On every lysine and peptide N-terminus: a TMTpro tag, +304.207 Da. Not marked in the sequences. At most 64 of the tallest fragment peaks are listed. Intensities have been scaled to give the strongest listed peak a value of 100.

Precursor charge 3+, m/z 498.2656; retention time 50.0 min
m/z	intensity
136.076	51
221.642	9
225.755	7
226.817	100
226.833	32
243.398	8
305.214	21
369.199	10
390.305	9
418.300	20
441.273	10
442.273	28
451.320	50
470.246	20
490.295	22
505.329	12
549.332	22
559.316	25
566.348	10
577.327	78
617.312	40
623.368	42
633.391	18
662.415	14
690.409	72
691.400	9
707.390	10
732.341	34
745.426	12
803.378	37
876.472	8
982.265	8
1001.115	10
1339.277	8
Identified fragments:
- 305.214: intact tag
- 369.199: y3
- 470.246: y4
- 490.295: b3
- 549.332: a4
- 559.316: b4-H2O
- 577.327: b4
- 617.312: y5
- 662.415: a5
- 690.409: b5
- 732.341: y6
- 803.378: y7
- 876.472: b7
Candidates:
* AGGSIADFTGHR (99%)
Mods: only the fixed ones | Calculated mass: 1491.7755 Da | Mass error: -0.3 ppm | Explained intensity: 47% | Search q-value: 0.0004 | Observed mass: 1491.775 Da | Stretches of unproven order: A1-G3, G10-R12

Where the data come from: Proteolytic enzyme: trypsin. The instrument was Orbitrap Fusion Lumos.